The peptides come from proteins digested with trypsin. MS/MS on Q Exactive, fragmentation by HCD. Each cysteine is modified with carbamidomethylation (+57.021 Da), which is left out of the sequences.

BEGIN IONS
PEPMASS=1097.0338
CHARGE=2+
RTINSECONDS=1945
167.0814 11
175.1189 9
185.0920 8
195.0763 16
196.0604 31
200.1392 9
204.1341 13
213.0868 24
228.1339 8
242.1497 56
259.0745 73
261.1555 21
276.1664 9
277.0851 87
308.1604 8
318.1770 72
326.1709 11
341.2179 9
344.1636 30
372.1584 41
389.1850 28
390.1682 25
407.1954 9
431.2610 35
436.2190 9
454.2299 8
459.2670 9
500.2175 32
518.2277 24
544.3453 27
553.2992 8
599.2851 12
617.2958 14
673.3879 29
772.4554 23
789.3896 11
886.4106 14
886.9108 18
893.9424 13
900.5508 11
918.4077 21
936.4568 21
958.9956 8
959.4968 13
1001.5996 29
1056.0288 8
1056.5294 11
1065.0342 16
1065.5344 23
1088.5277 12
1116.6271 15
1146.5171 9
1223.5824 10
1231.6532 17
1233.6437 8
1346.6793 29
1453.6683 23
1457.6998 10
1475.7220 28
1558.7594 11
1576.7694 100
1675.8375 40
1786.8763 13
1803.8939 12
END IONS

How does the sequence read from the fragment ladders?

The neutral mass of the precursor (m/z 1097.0338, 2+) is 2192.053 Da.

The y-ion series, read from the C-terminus, with a start of 19.018 (water plus a proton):
y2 204.1341: +185.1163 = a gap that may be G + K (this step gives no order)
y3 261.1555: +57.0214 = G
y4 318.1770: +57.0215 = G
y5 431.2610: +113.0840 = L/I
y6 544.3453: +113.0843 = L/I
y7 673.3879: +129.0426 = E
y8 772.4554: +99.0675 = V
y9 900.5508: +128.0954 = K
y10 1001.5996: +101.0488 = T
y11 1116.6271: +115.0275 = D
y12 1231.6532: +115.0261 = D
y13 1346.6793: +115.0261 = D
y14 1475.7220: +129.0427 = E
y15 1576.7694: +101.0474 = T
y16 1675.8375: +99.0681 = V
y17 1803.8939: +128.0564 = Q
Last y -> MH+ (whole peptide): 389.17 = an open gap

In the b series, reading runs from the N-terminus and begins at a proton (1.007):
b2 277.0851: +276.0778 = a gap that may be E + M(+15.99) (this step gives no order)
b3 390.1682: +113.0831 = L/I
b4 518.2277: +128.0595 = Q
b5 617.2958: +99.0681 = V

So far the sequence reads {276.0778}LQVTEDDDTKVELLGG{185.1163}, with masses in place of the unread parts. Leu and Ile weigh the same, so both are written L.

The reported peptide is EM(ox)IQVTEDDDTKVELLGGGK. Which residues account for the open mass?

The gap of 276.0778 is EM(ox), calculated 276.078.
The gap of 185.1163 is GK, calculated 185.116.
Total: 2192.052 Da calculated, 2192.053 Da from the precursor.

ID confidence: 0.99
Fragment annotation:
204.1341,y2+
261.1555,y3+
318.1770,y4+
431.2610,y5+
544.3453,y6+
673.3879,y7+
772.4554,y8+
900.5508,y9+
1001.5996,y10+
1116.6271,y11+
1231.6532,y12+
1346.6793,y13+
1475.7220,y14+
1576.7694,y15+
1675.8375,y16+
1803.8939,y17+
958.9956,y18++
277.0851,b2+
390.1682,b3+
518.2277,b4+
617.2958,b5+
1457.6998,y14-H2O+
1558.7594,y15-H2O+
1786.8763,y17-NH3+
893.9424,y17-NH3++
213.0868,b2-CH4SO+
259.0745,b2-H2O+
326.1709,b3-CH4SO+
372.1584,b3-H2O+
454.2299,b4-CH4SO+
500.2175,b4-H2O+
553.2992,b5-CH4SO+
599.2851,b5-H2O+
1065.0342,prec-CH4SO++
1088.5277,prec-NH3++
200.1392,internal QV-CO
228.1339,internal QV
242.1497,internal IQ
341.2179,internal IQV
389.1850,internal M(ox)IQ
959.4968,y18++ iso1
1065.5344,prec-CH4SO++ iso1